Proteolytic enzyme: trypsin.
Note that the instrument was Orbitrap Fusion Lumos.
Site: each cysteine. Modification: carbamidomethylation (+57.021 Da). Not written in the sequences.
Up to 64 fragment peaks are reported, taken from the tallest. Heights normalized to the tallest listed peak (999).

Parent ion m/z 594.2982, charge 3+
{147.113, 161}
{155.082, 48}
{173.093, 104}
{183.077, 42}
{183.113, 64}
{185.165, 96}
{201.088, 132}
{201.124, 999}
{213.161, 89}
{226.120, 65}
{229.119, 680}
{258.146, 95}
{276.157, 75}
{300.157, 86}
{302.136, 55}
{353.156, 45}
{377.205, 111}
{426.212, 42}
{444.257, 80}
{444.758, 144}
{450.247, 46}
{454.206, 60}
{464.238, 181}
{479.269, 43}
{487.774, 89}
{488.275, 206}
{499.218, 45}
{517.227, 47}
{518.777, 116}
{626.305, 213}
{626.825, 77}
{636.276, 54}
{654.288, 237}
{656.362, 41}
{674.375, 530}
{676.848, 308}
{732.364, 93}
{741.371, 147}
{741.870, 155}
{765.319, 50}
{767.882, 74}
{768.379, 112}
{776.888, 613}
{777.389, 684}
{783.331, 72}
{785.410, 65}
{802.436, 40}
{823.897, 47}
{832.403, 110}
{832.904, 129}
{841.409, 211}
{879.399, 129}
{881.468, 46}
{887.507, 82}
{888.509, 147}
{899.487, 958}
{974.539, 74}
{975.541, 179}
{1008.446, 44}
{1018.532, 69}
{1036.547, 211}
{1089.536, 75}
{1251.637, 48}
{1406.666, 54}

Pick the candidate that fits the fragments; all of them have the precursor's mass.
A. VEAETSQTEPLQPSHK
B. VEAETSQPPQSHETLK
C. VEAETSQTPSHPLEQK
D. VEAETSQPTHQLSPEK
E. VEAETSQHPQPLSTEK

Pick E, VEAETSQHPQPLSTEK.

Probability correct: 99%
Labelled peaks: 147.113 is y1 | 173.093 is int. EA-28 | 183.077 is int. EA-18 | 201.088 is int. EA | 201.124 is a2 | 226.120 is int. PQ | 229.119 is b2 | 258.146 is y2-18 | 276.157 is y2 | 300.157 is b3 | 302.136 is int. AET | 353.156 is int. SQH | 377.205 is y3 | 450.247 is y8^2 | 454.206 is int. TSQH | 464.238 is y4 | 518.777 is y9^2 | 656.362 is y6-18 | 674.375 is y6 | 676.848 is y12^2 | 732.364 is y13-18^2 | 741.371 is y13^2 | 741.870 is y13^2 M+1 | 767.882 is y14-18^2 | 768.379 is y14-17^2 | 776.888 is y14^2 | 777.389 is y14^2 M+1 | 785.410 is y7-17 | 802.436 is y7 | 832.403 is y15-18^2 | 832.904 is y15-17^2 | 841.409 is y15^2 | 899.487 is y8 | 1018.532 is y9-18 | 1036.547 is y9 | 1251.637 is y11